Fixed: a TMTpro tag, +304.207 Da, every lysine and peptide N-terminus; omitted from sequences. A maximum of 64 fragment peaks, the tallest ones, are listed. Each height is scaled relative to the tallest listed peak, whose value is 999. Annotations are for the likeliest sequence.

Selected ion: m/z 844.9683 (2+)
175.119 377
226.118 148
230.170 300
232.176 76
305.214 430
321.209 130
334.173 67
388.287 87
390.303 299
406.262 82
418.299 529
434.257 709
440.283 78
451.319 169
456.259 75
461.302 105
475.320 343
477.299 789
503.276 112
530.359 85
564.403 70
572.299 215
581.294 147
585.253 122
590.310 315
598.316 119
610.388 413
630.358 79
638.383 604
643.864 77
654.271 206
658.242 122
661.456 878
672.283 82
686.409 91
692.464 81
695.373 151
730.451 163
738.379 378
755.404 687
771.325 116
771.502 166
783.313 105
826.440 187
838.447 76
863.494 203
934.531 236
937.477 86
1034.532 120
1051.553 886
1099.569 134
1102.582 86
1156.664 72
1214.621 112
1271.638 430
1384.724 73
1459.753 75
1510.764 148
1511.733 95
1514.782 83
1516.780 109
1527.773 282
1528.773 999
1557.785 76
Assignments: y1 (175.119) | y7 (755.404) | y8 (826.440) | y10 (1051.553) | y11 (1214.621) | y12 (1271.638) | b1 (418.299) | b2 (475.320) | b3 (638.383) | b5 (863.494) | b6 (934.531) | y4-H2O (456.259) | y7-NH3 (738.379) | y9-NH3 (937.477) | y10-NH3 (1034.532) | a1 (390.303) | a3 (610.388) | int(PPSGLE) (581.294) | tag ion (305.214)
Top hit: LGYPQAPPSGLER
Confidence: high
Calculated monoisotopic mass: 1687.9218 Da | Mass error: +0.1 ppm | Intensity explained: 44% | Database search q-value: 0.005 | Order taken from the database: P4-Q5, P7-E12

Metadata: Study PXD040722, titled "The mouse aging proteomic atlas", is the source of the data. The sample was prepared from Mus musculus. Sample details: strain: C57BL/6J; genotype: wild type; mixed in run: ages 6, 15, 24 and 30 months. Proteolysis: trypsin. The mass spectrometer used for acquisition was Orbitrap Fusion Lumos.